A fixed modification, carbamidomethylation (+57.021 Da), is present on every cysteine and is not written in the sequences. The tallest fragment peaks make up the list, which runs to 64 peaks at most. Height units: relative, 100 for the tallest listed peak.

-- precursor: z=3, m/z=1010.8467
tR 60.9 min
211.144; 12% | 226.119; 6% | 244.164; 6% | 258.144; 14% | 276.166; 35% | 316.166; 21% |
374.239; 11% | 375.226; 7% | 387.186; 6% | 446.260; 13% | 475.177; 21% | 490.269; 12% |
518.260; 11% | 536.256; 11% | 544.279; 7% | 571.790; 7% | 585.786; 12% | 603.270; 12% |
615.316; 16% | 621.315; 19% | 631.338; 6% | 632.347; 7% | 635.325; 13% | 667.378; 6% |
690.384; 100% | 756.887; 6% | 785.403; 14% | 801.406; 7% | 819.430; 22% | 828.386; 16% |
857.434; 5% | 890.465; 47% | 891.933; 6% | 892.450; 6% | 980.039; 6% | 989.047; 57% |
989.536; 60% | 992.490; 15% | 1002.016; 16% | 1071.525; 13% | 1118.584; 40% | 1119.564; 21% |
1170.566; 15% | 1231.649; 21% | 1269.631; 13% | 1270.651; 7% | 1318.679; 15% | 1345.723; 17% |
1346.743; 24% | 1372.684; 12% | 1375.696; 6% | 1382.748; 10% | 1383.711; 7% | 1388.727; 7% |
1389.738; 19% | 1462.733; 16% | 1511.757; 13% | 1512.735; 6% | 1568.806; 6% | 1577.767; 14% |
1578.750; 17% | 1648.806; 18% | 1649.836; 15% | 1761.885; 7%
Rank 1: TGSNDKPQKDVVIADSGSLEVAEPFAVEK, probability 99%
Mods: none | Elemental formula: C131H212N34O48 | Calculated mass: 3029.5193 Da | Cleavages seen: 19 of 28 | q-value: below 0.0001 | From protein: Peptidyl-prolyl cis-trans isomerase (DPMN_109591, A0A9D4QN57) | Residues: 177-205 | Species: Dreissena polymorpha | Order not fixed by the main ion series: T1-D5, P7-Q8, K9-D10, P24-F25, V27-K29
Ion assignments:
| m/z | ion |
|---|---|
| 226.12 | int(PQ) |
| 258.14 | y2-18 |
| 316.17 | int(PFA) |
| 375.23 | y3 |
| 387.19 | int(IADS) |
| 446.26 | y4 |
| 475.18 | b5 |
| 536.26 | b10^2 |
| 544.28 | int(PFAVE) |
| 585.79 | b11^2 |
| 603.27 | b6 |
| 635.33 | b12^2 |
| 667.38 | int(PQKDVV) |
| 690.38 | y6 |
| 801.41 | y7-18 |
| 819.43 | y7 |
| 828.39 | b8 |
| 890.47 | y8 |
| 891.93 | b18-17^2 |
| 989.54 | y9 |
| 1071.53 | b10 |
| 1118.58 | y10 |
| 1170.57 | b11 |
| 1231.65 | y11 |
| 1269.63 | b12 |
| 1318.68 | y12 |
| 1375.70 | y13 |
| 1382.75 | b13 |
| 1462.73 | y14 |
| 1568.81 | b15 |
| 1577.77 | y15 |
| 1648.81 | y16 |
| 1761.89 | y17 |

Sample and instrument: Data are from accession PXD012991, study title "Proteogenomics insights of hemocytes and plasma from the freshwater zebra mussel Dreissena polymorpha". The biological source of the sample is Dreissena polymorpha. The enzyme used for digestion was trypsin. Instrument for these spectra: Q Exactive.